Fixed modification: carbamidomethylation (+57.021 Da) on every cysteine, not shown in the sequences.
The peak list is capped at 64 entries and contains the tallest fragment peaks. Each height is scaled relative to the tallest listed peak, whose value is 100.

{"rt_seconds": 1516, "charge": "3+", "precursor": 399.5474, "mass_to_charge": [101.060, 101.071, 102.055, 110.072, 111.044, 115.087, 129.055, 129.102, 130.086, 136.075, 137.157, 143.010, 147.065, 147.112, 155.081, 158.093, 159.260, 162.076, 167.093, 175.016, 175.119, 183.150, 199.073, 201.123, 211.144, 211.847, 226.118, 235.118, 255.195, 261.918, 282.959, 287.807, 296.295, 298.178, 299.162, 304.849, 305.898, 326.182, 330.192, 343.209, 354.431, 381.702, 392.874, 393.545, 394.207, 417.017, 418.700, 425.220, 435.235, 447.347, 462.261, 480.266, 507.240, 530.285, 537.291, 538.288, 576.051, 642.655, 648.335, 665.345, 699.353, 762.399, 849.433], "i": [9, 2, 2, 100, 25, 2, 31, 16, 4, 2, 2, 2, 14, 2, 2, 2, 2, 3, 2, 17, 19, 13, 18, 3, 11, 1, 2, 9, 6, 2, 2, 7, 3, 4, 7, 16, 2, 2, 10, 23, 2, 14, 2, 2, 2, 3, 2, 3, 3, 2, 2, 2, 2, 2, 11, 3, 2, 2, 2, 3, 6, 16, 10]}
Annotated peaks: y1 = 175.119, y3 = 343.209, y4 = 480.266, y5 = 537.291, y6 = 665.345, y7 = 762.399, y7++ = 381.702, y8 = 849.433, y8++ = 425.220, y10++ = 530.285, b2 = 235.118, b4 = 435.235, y1-NH3 = 158.093, y3-NH3 = 326.182, b3-H2O = 330.192, b7-H2O = 699.353, p-H2O+++ = 393.545, internal-PL-CO = 183.150, internal-LS = 201.123, internal-PL = 211.144, internal-PQ = 226.118, internal-PLS = 298.178, imm Q = 101.071, imm H = 110.072
Sequence: HPLSPQGHPAR
Match confidence: confident
Theoretical neutral mass: 1195.6210 Da | Explained intensity: 55% | From protein: Sphingomyelin phosphodiesterase (SMPD1, P17405) | Observed mass: 1195.620 Da | Residues the ladder does not order: P9-A10

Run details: The origin of the sample is Homo sapiens. Recorded for this sample: material: ejaculated spermatozoa. Ion dissociation was performed by HCD.